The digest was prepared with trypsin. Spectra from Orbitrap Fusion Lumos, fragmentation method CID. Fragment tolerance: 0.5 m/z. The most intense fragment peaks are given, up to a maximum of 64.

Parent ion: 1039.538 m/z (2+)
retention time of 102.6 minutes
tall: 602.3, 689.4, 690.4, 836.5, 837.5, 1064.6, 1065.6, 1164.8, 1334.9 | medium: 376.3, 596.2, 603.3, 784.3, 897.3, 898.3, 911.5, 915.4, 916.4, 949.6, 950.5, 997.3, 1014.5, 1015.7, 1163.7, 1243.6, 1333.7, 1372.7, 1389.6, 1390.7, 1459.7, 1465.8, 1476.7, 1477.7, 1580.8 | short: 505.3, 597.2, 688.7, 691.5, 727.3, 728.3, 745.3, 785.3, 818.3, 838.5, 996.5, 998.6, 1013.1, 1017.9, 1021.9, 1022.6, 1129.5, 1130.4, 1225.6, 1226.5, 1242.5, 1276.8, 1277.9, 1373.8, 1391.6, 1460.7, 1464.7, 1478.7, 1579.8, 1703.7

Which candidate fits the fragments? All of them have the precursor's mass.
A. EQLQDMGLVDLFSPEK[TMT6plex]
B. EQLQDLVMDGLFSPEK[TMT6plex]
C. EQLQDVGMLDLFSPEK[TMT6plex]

Option A.

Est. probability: 99%
Peak labels:
ion	m/z
y1	376.3
y2	505.3
b5-H2O	596.2
y3	602.3
y3 13C	603.3
y4	689.4
y4 13C	690.4
b6-H2O	727.3
b6	745.3
b7-H2O	784.3
y5	836.5
b8-H2O	897.3
b8-NH3	898.3
b8	915.4
y6	949.6
b9-H2O	996.5
b9-NH3	997.3
b9	1014.5
y7	1064.6
b10	1129.5
y8	1163.7
b11-NH3	1225.6
b11-NH3 13C	1226.5
b11	1242.5
y9	1276.8
y10	1333.7
b12-NH3	1372.7
b12-NH3 13C	1373.8
b12	1389.6
b13-NH3	1459.7
b13-NH3 13C	1460.7
y11	1464.7
b13	1476.7
y12	1579.8